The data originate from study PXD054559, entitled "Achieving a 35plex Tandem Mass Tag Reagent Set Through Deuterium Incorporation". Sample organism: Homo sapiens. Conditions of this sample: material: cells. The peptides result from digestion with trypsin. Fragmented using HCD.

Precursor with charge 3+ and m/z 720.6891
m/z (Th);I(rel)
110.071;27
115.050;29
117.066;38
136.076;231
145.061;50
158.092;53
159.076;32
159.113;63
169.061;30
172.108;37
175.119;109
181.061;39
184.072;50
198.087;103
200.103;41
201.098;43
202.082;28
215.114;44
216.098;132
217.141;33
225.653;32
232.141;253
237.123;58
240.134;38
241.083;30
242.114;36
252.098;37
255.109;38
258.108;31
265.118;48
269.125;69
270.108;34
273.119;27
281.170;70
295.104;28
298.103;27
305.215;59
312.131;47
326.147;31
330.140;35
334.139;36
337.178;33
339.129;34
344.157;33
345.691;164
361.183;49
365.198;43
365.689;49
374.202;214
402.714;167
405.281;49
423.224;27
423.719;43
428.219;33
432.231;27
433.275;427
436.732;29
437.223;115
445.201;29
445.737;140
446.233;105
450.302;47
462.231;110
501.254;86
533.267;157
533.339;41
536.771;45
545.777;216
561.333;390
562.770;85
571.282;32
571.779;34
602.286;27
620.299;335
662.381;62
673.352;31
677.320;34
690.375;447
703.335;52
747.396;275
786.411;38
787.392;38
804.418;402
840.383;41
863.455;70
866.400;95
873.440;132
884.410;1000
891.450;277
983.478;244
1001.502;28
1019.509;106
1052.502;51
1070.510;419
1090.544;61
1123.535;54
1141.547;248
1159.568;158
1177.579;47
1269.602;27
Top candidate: [TMTpro]-QQEGGSQASVYTSATEGR [99%]
Modified residues: a TMTpro tag on the N-terminus; Monoisotopic mass: 2159.0415 Da; Precursor mass error: +1.8 ppm; Matched intensity: 76%; Bond coverage: 16 of 17; Species: Homo sapiens; Measured neutral mass: 2159.045 Da
What each peak is: 115.050 = internal GG, 117.066 = internal GS-CO, 136.076 = immonium Y, 145.061 = internal GS, 158.092 = y1-NH3, 159.076 = internal AS, 172.108 = internal QA-CO, 175.119 = y1, 184.072 = internal GGS-H2O, 198.087 = internal SQ-H2O, 200.103 = internal QA, 202.082 = internal GGS, 215.114 = y2-NH3, 216.098 = internal SQ, 232.141 = y2, 237.123 = internal YT-CO, 255.109 = internal GSQ-H2O, 258.108 = internal QE, 265.118 = internal YT, 273.119 = internal GSQ, 305.215 = tag ion, 330.140 = internal GGSQ, 344.157 = y3-NH3, 361.183 = y3, 405.281 = a1, 433.275 = b1, 445.201 = y4-NH3, 462.231 = y4, 533.267 = y5, 533.339 = a2, 561.333 = b2, 562.770 = y11-NH3^2, 571.282 = y11^2, 571.779 = y11^2 13C, 602.286 = y6-H2O, 620.299 = y6, 662.381 = a3, 673.352 = b3-NH3, 690.375 = b3, 703.335 = y7-H2O, 747.396 = b4, 786.411 = b5-H2O, 787.392 = b5-NH3, 804.418 = b5, 863.455 = a6, 866.400 = y8-H2O, 873.440 = b6-H2O, 884.410 = y8, 891.450 = b6, 983.478 = y9, 1001.502 = b7-H2O, 1019.509 = b7, 1052.502 = y10-H2O, 1070.510 = y10, 1090.544 = b8, 1123.535 = y11-H2O, 1141.547 = y11, 1159.568 = b9-H2O, 1177.579 = b9, 1269.602 = y12